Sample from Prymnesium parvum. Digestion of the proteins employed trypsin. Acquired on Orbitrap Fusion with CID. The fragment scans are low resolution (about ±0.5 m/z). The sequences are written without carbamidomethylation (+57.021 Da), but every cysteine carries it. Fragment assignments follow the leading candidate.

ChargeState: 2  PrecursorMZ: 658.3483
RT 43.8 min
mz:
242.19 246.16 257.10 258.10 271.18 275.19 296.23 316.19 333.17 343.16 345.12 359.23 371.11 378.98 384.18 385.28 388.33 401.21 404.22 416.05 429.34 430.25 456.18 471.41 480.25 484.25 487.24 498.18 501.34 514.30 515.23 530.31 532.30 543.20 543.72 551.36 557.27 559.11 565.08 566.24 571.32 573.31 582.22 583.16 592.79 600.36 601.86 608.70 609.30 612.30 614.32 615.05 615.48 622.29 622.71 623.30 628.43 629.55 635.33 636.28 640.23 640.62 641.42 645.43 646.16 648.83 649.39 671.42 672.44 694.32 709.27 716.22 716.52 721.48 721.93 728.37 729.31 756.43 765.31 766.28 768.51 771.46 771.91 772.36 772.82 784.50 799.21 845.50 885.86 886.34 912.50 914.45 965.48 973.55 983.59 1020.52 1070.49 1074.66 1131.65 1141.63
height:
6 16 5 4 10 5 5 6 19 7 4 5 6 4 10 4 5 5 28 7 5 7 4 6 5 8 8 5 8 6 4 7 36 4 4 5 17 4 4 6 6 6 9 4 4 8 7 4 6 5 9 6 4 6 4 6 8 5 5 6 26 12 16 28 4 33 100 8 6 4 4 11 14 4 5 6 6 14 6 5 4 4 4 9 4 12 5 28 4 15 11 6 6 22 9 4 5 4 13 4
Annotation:
246.16 → y2 +AR
333.17 → y3 +S
404.22 → y4 +A
532.30 → y5 +Q
645.43 → y6 +L
716.52 → y7 +A
845.50 → y8 +E
973.55 → y9 +Q
1074.66 → y10 +T
1131.65 → y11 +G
242.19 → b3 +LAG
343.16 → b4 +T
471.41 → b5 +Q
600.36 → b6 +E
671.42 → b7 +A
784.50 → b8 +L
912.50 → b9 +Q
983.59 → b10 +A
1070.49 → b11 +S
1141.63 → b12 +A
316.19 → y3-17
514.30 → y5-18
557.27 → y11-18^2+
965.48 → b10-18
756.43 → a8
649.39 → p-18^2+
Interpretation: LAGTQEALQASAR
Conf.: tentative, 50%
Next best: LAGTQEAIQASAR, tentative, 50%